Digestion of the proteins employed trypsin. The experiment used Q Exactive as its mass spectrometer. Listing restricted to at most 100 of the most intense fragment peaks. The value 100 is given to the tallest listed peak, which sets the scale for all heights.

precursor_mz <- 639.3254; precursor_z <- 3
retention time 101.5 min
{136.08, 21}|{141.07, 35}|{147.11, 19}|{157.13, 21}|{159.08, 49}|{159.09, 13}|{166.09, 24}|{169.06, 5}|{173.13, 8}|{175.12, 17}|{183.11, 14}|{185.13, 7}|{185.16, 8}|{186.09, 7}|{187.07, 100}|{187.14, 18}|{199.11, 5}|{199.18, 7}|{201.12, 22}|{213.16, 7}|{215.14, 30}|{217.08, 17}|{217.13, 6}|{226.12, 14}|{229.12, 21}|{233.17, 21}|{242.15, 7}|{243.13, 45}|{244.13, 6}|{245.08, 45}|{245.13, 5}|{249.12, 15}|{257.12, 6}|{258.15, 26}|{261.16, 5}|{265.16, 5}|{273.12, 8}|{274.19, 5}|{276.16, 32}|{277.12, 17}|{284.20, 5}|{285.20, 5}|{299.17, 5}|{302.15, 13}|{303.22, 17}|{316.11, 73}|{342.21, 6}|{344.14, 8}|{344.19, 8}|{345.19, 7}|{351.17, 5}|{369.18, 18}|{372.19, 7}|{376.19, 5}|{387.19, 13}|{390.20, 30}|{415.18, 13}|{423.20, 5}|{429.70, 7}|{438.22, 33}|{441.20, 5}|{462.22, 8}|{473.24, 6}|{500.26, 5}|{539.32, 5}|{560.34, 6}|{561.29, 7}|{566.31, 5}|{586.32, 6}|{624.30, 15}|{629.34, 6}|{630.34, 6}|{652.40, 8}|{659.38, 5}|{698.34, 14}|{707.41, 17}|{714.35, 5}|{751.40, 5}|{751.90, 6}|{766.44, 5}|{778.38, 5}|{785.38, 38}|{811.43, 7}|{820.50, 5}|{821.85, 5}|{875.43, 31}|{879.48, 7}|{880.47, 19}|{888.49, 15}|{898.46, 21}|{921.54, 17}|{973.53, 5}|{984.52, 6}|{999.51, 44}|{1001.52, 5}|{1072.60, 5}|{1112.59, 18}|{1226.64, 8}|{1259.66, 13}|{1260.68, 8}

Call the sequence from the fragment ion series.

The neutral mass of the precursor (m/z 639.3254, 3+) is 1914.954 Da.

From a start of water plus a proton (19.018), the y ions read from the C-terminal end:
y1 147.11: +128.09 = K
y2 276.16: +129.05 = E
y(n) 462.22: +186.06 = possibly W, or A + D, or E + G
y(n) 561.29: +99.07 = V
y(n) 698.34: +137.05 = H
y(n) 785.38: +87.04 = S
y(n) 898.46: +113.08 = L/I
y(n) 999.51: +101.05 = T
y(n) 1112.59: +113.08 = L/I
y(n) 1259.66: +147.07 = F
From the last y ion to the intact peptide (MH+): 656.30 = a gap (residues unknown)

b ladder (N-terminus first), start = proton (1.007):
b(n) 187.07: +186.06 = possibly W, or A + D, or E + G
b(n) 316.11: +129.04 = E
b(n) 415.18: +99.07 = V

b 415.18 plus y 1259.66 differs from the neutral mass plus two protons by 242.13 = possibly E + L/I, or K + N

Combined: <186.06>EV<242.13>FLTLSHV<186.06>EK. These steps give only the mass of each gap. Each L may be isoleucine.

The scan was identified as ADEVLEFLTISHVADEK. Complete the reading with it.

186.06 Da is AD, whose residues add up to 186.064.
242.13 Da is LE, whose residues add up to 242.127.
186.06 Da is AD, whose residues add up to 186.064.
Calculated mass 1914.957 Da; observed 1914.954 Da.

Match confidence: very high, 99%
Fragment assignments:
| m/z | ion |
|---|---|
| 147.11 | y1+ |
| 276.16 | y2+ |
| 462.22 | y4+ |
| 561.29 | y5+ |
| 698.34 | y6+ |
| 785.38 | y7+ |
| 898.46 | y8+ |
| 999.51 | y9+ |
| 500.26 | y9++ |
| 1112.59 | y10+ |
| 1259.66 | y11+ |
| 630.34 | y11++ |
| 751.40 | y13++ |
| 187.07 | b2+ |
| 316.11 | b3+ |
| 415.18 | b4+ |
| 258.15 | y2-H2O+ |
| 880.47 | y8-H2O+ |
| 169.06 | b2-H2O+ |
| 159.08 | a2+ |
| 387.19 | a4+ |
| 344.14 | int. DEV |
| 372.19 | int. LEF-H2O |
| 390.20 | int. LEF |
| 423.20 | int. HVAD |
| 751.90 | y13++ isotope |